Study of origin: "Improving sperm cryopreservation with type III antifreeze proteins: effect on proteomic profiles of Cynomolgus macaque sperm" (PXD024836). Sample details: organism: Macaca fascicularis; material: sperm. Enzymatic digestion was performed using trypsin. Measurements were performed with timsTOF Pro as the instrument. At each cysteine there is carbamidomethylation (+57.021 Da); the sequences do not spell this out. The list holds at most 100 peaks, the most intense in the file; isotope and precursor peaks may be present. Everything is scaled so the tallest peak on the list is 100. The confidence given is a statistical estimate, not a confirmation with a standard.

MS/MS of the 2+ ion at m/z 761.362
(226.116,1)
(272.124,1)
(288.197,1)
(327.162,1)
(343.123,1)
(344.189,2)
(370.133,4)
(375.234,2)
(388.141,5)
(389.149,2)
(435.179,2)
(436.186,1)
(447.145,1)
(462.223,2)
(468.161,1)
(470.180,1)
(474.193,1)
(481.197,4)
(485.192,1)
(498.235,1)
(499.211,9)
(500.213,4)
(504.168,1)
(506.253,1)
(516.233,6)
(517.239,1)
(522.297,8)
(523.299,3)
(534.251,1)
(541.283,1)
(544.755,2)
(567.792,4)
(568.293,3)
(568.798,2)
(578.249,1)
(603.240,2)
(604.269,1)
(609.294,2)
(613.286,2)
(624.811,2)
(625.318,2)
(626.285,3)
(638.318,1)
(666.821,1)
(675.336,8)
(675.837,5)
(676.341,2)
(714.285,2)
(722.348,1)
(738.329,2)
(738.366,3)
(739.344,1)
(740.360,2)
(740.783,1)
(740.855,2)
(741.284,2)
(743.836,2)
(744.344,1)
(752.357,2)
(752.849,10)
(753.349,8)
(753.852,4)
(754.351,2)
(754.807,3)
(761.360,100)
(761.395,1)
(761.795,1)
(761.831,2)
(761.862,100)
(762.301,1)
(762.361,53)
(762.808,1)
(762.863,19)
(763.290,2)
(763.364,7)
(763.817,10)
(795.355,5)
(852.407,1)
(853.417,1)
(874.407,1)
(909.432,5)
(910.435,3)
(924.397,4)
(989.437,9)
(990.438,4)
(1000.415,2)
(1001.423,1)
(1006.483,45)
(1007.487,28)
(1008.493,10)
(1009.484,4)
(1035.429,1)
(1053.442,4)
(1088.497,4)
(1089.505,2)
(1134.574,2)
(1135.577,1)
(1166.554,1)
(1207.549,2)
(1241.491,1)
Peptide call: GDTNKPGNTDFSIR
Confidence: almost certain
Modifications: none
Bonds covered: 10 of 13
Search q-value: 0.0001
Measured neutral mass: 1520.709 Da
Peptide ends: one end was not made by the enzyme
Stretches of unproven order: G1-D2, T9-D10, I13-R14
Annotation: 288.197 y2; 344.189 int TNK; 370.133 b4-H2O; 375.234 y3; 388.141 b4; 485.192 int PGNTD; 499.211 b5-NH3; 500.213 b5-NH3 iso1; 516.233 b5; 517.239 b5 iso1; 522.297 y4; 523.299 y4 iso1; 567.792 y10^2; 568.293 y10^2 iso1; 568.798 y10^2 iso2; 613.286 b6; 624.811 y11^2; 625.318 y11^2 iso1; 666.821 y12-NH3^2; 675.336 y12^2; 675.837 y12^2 iso1; 676.341 y12^2 iso2; 738.366 y6; 752.357 precursor-H2O^2; 752.849 precursor-NH3^2; 753.349 precursor-NH3^2 iso1; 753.852 precursor-NH3^2 iso2; 754.351 precursor-NH3^2 iso3; 761.360 precursor^2; 852.407 y7; 853.417 y7 iso1; 909.432 y8; 910.435 y8 iso1; 1000.415 b10; 1001.423 b10 iso1; 1006.483 y9; 1007.487 y9 iso1; 1008.493 y9 iso2; 1134.574 y10; 1135.577 y10 iso1